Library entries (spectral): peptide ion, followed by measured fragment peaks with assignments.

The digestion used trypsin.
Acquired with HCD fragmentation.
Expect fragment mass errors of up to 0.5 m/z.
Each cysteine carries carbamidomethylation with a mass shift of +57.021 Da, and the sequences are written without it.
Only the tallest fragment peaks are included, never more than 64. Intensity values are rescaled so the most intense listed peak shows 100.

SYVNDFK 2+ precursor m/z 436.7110
99.2 : 8
120.3 : 12 <imm F>
129.2 : 20 <y1-18>
130.2 : 14
136.1 : 34 <imm Y>
147.2 : 16 <y1>
159.2 : 6
173.3 : 7
175.1 : 11
178.1 : 7
183.3 : 5
185.2 : 6
186.2 : 6
187.2 : 7
200.3 : 5
213.2 : 6
214.2 : 6
215.3 : 6
223.2 : 100 <a2>
224.2 : 6
227.1 : 4
228.2 : 6
229.3 : 6
235.2 : 4
240.2 : 5
251.2 : 18 <b2>
265.5 : 6
276.2 : 6 <y2-18>
294.2 : 30 <y2>
296.5 : 5
297.2 : 5
300.2 : 6
303.2 : 6
304.2 : 5
329.1 : 17
333.1 : 5
340.9 : 5
346.3 : 4
350.3 : 5 <b3>
363.7 : 5
376.5 : 9
378.1 : 6
386.4 : 5
390.4 : 7
409.2 : 9 <y3>
416.6 : 5
417.3 : 9
418.3 : 5
448.4 : 11
458.3 : 5
474.4 : 5
488.1 : 6
500.4 : 5
523.4 : 14 <y4>
530.5 : 5
545.1 : 9
556.4 : 6
587.4 : 5
605.4 : 6 <y5-17>
616.5 : 7
622.4 : 51 <y5>
631.5 : 7
759.5 : 5
785.5 : 7 <y6>
ID confidence: 99%

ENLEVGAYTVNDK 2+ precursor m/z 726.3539
147.3 : 25 <y1>
173.2 : 47
176.1 : 31
183.0 : 30
187.3 : 24
201.2 : 51
212.1 : 63
226.1 : 32 <b2-18>
228.1 : 35
244.2 : 98 <b2>
255.4 : 26
261.2 : 27
262.0 : 26
304.1 : 40
311.2 : 36
328.2 : 28
345.2 : 26
355.3 : 26
371.3 : 29
375.2 : 30
376.2 : 54 <y3>
384.4 : 40
389.3 : 25
399.3 : 24
408.4 : 74
456.4 : 28
457.3 : 30 <y4-18>
463.2 : 27
468.7 : 31
475.5 : 26 <y4>
480.2 : 42
491.4 : 30
492.5 : 38
498.3 : 26
516.2 : 32
537.9 : 30
550.9 : 29
568.6 : 37
575.4 : 25
580.5 : 25
586.2 : 25
619.7 : 40
630.2 : 25
635.5 : 24
679.5 : 24
682.3 : 25
690.5 : 100
695.6 : 31
708.5 : 41
773.9 : 26
801.6 : 24
813.1 : 25
867.6 : 88 <y8>
871.7 : 33
891.4 : 26
909.4 : 26
963.8 : 44
966.7 : 49 <y9>
967.6 : 45
980.6 : 40
1009.8 : 32
1039.2 : 31
1104.8 : 40
1208.9 : 37 <y11>
ID confidence: 98%